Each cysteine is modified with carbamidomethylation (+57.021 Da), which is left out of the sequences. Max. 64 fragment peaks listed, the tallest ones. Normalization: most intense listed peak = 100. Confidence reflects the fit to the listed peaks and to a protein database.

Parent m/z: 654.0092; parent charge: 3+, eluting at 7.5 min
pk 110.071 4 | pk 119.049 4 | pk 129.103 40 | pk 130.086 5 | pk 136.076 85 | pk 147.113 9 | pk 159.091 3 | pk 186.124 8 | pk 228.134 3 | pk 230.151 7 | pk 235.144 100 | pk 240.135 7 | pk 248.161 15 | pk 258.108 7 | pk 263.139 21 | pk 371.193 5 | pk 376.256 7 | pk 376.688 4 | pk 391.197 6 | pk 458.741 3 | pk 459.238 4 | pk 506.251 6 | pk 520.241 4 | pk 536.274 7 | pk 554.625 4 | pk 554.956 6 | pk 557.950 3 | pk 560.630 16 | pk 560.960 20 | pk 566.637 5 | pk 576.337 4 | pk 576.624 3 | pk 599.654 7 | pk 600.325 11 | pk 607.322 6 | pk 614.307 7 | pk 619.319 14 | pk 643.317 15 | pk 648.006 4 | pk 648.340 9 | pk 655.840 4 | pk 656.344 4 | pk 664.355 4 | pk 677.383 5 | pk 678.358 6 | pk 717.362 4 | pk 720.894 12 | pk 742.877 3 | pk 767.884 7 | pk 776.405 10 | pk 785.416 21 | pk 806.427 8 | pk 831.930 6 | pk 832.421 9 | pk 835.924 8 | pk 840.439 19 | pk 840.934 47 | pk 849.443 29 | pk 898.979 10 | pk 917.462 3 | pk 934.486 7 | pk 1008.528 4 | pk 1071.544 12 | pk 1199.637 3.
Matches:
1) YVQELQKHQETAEKTK: confident
PTMs: none | Error: -0.2 ppm | Intensity explained: 76% | Bond coverage: 14 of 15 | Protein match: Follistatin-related protein 1 (FSTL1, Q12841) | Location: 286-301 | Organism: Homo sapiens | Measured neutral mass: 1959.006 Da | Order taken from the database: A12-E13
Ions assigned:
pk 110.071 4 [imm(H)] | pk 119.049 4 [n/a] | pk 129.103 40 [y1-H2O] | pk 130.086 5 [y1-NH3] | pk 136.076 85 [imm(Y)] | pk 147.113 9 [y1] | pk 159.091 3 [n/a] | pk 186.124 8 [n/a] | pk 228.134 3 [internal VQ] | pk 230.151 7 [y2-H2O] | pk 235.144 100 [a2] | pk 240.135 7 [n/a] | pk 248.161 15 [y2] | pk 258.108 7 [internal QE] | pk 263.139 21 [b2] | pk 371.193 5 [internal QEL] | pk 376.256 7 [y3] | pk 376.688 4 [n/a] | pk 391.197 6 [b3] | pk 458.741 3 [y8-H2O²⁺] | pk 459.238 4 [n/a] | pk 506.251 6 [n/a] | pk 520.241 4 [b4] | pk 536.274 7 [y9²⁺] | pk 554.625 4 [n/a] | pk 554.956 6 [n/a] | pk 557.950 3 [n/a] | pk 560.630 16 [n/a] | pk 560.960 20 [n/a] | pk 566.637 5 [n/a] | pk 576.337 4 [y5] | pk 576.624 3 [n/a] | pk 599.654 7 [y15³⁺] | pk 600.325 11 [y10²⁺] | pk 607.322 6 [n/a] | pk 614.307 7 [n/a] | pk 619.319 14 [n/a] | pk 643.317 15 [n/a] | pk 648.006 4 [precursor-H2O³⁺] | pk 648.340 9 [precursor-NH3³⁺] | pk 655.840 4 [y11-NH3²⁺] | pk 656.344 4 [y11-NH3²⁺ M+1] | pk 664.355 4 [y11²⁺] | pk 677.383 5 [y6] | pk 678.358 6 [n/a] | pk 717.362 4 [n/a] | pk 720.894 12 [y12²⁺] | pk 742.877 3 [n/a] | pk 767.884 7 [n/a] | pk 776.405 10 [y13-H2O²⁺] | pk 785.416 21 [y13²⁺] | pk 806.427 8 [y7] | pk 831.930 6 [n/a] | pk 832.421 9 [n/a] | pk 835.924 8 [n/a] | pk 840.439 19 [y14-H2O²⁺] | pk 840.934 47 [y14-NH3²⁺] | pk 849.443 29 [y14²⁺] | pk 898.979 10 [y15²⁺] | pk 917.462 3 [y8-NH3] | pk 934.486 7 [y8] | pk 1008.528 4 [b8-H2O] | pk 1071.544 12 [y9] | pk 1199.637 3 [y10].

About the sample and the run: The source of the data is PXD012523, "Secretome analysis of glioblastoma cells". organism=Homo sapiens. Recorded for this sample: strain: LN308 glioblastoma cell line; material: conditioned medium (secretome); medium: serum-free DMEM; extract: ethanol-precipitated proteins, tryptic digest. The digesting enzyme was trypsin. The measurements used Q Exactive as the mass spectrometer and HCD for fragmentation.